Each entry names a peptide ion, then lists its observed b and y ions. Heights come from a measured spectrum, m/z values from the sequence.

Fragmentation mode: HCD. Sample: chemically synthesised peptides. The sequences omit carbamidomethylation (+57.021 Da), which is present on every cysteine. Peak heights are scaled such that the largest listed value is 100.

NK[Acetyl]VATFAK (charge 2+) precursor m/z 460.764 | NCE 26
147.113 = 9.0 [y(1)]
218.150 = 10.0 [y(2)]
285.156 = 77.0 [b(2)]
365.218 = 9.0 [y(3)]
384.224 = 14.0 [b(3)]
403.742 = 16.0 [y(7)++]
455.261 = 2.0 [b(4)]
466.266 = 13.0 [y(4)]
537.303 = 58.0 [y(5)]
636.372 = 100.0 [y(6)]
806.477 = 6.0 [y(7)]

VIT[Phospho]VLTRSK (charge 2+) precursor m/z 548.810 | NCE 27
147.113 = 10.0 [y(1)]
213.160 = 43.0 [b(2)]
234.145 = 8.0 [y(2)]
390.246 = 11.0 [y(3)]
394.174 = 34.0 [b(3)]
442.734 = 21.0 [y(7)++]
491.294 = 52.0 [y(4)]
493.242 = 6.0 [b(4)]
499.276 = 34.0 [y(8)++]
604.378 = 100.0 [y(5)]
703.446 = 51.0 [y(6)]
863.475 = 6.0 [b(7)]
884.460 = 41.0 [y(7)]

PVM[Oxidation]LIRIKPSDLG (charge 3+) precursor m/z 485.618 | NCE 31
189.123 = 38.6 [y(2)]
197.128 = 61.4 [b(2)]
344.164 = 26.3 [b(3)]
363.720 = 14.0 [b(6)++]
420.262 = 5.3 [b(7)++]
443.261 = 1.8 [y(8)++]
457.248 = 21.1 [b(4)]
484.310 = 17.5 [b(8)++]
488.235 = 29.8 [y(5)]
532.836 = 3.5 [b(9)++]
556.345 = 19.3 [y(10)++]
570.332 = 10.5 [b(5)]
576.352 = 29.8 [b(10)++]
616.330 = 5.3 [y(6)]
629.863 = 100.0 [y(11)++]
633.866 = 71.9 [b(11)++]
679.397 = 91.2 [y(12)++]
690.408 = 3.5 [b(12)++]
726.433 = 3.5 [b(6)]
839.517 = 7.0 [b(7)]
885.515 = 3.5 [y(8)]
967.612 = 8.8 [b(8)]
998.599 = 5.3 [y(9)]
1111.683 = 3.5 [y(10)]

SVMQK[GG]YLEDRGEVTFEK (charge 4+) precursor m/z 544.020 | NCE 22
147.113 = 2.0 [y(1)]
187.108 = 16.0 [b(2)]
318.148 = 2.0 [b(3)]
344.676 = 3.0 [b(5)++]
426.208 = 2.0 [b(6)++]
441.558 = 3.0 [y(11)+++]
446.207 = 2.0 [b(4)]
482.750 = 2.0 [b(7)++]
483.256 = 2.0 [y(8)++]
524.271 = 4.0 [y(4)]
540.770 = 7.0 [y(9)++]
576.625 = 6.0 [y(13)+++]
605.291 = 31.0 [y(10)++]
619.311 = 7.0 [y(14)+++]
661.833 = 33.0 [y(11)++]
662.991 = 100.0 [y(15)+++]
688.345 = 4.0 [b(5)]
696.014 = 2.0 [y(16)+++]
743.365 = 16.0 [y(12)++]
851.408 = 3.0 [b(6)]
864.434 = 4.0 [y(13)++]

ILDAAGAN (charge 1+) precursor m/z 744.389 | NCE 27
133.061 = 28.6 [y(1)]
227.175 = 33.9 [b(2)]
261.119 = 32.2 [y(3)]
332.156 = 87.5 [y(4)]
342.202 = 100.0 [b(3)]
403.194 = 33.9 [y(5)]
413.239 = 75.0 [b(4)]
484.277 = 58.9 [b(5)]
541.298 = 62.5 [b(6)]
612.335 = 92.9 [b(7)]

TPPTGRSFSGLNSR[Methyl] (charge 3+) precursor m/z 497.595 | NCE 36
189.135 = 4.0 [y(1)]
199.108 = 5.0 [b(2)]
390.210 = 2.0 [y(3)]
547.789 = 4.0 [y(10)++]
560.315 = 2.0 [y(5)]
598.313 = 16.0 [y(11)++]
646.839 = 100.0 [y(12)++]
647.347 = 42.0 [y(6)]
695.365 = 4.0 [y(13)++]
794.416 = 2.0 [y(7)]
881.448 = 4.0 [y(8)]

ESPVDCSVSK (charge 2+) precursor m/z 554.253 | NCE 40
147.113 = 15.0 [y(1)]
217.082 = 7.0 [b(2)]
234.145 = 52.0 [y(2)]
333.213 = 15.0 [y(3)]
420.245 = 18.0 [y(4)]
446.216 = 33.0 [y(8)++]
580.276 = 40.0 [y(5)]
695.303 = 100.0 [y(6)]
794.371 = 59.0 [y(7)]
891.424 = 20.0 [y(8)]